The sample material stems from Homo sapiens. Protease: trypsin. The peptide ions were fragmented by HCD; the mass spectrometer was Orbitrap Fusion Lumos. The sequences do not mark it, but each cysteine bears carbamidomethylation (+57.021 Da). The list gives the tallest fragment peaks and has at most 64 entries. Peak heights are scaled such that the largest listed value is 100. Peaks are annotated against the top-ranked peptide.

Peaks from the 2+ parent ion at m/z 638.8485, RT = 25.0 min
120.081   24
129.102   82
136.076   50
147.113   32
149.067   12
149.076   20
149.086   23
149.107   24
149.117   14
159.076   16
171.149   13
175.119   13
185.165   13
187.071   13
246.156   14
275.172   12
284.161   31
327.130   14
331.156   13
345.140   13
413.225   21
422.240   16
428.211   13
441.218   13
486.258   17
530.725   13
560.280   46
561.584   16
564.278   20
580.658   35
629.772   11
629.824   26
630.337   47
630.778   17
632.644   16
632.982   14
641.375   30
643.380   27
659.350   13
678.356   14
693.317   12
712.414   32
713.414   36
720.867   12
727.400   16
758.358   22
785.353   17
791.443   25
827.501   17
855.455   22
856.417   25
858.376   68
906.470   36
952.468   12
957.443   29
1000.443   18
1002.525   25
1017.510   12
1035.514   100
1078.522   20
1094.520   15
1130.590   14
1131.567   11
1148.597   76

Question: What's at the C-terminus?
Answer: K = lysine.

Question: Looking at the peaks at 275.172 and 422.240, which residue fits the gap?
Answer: Peak-to-peak difference 147.068; matches phenylalanine (F), residue mass 147.068.

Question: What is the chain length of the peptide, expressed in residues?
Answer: It has 10 residues.

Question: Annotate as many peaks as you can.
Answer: {"147.113": "y1", "275.172": "y2", "422.240": "y3", "678.356": "y5", "791.443": "y6", "906.470": "y7", "1035.514": "y8", "1148.597": "y9", "486.258": "b4", "727.400": "b6", "855.455": "b7", "1002.525": "b8", "1130.590": "b9", "129.102": "y1-H2O", "1017.510": "y8-H2O", "1131.567": "y9-NH3", "630.337": "p-NH3^2", "120.081": "F immonium"}

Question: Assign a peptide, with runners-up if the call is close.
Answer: KLEDLQQFQK - 0.99

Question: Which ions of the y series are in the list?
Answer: y1, y2, y3, y5, y6, y7, y8 and y9.

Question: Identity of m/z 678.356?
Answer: At m/z 678.356 the ion is y5, which denotes the last 5 residues (QQFQK), charge 1+.

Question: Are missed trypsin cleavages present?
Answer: 1, after K1.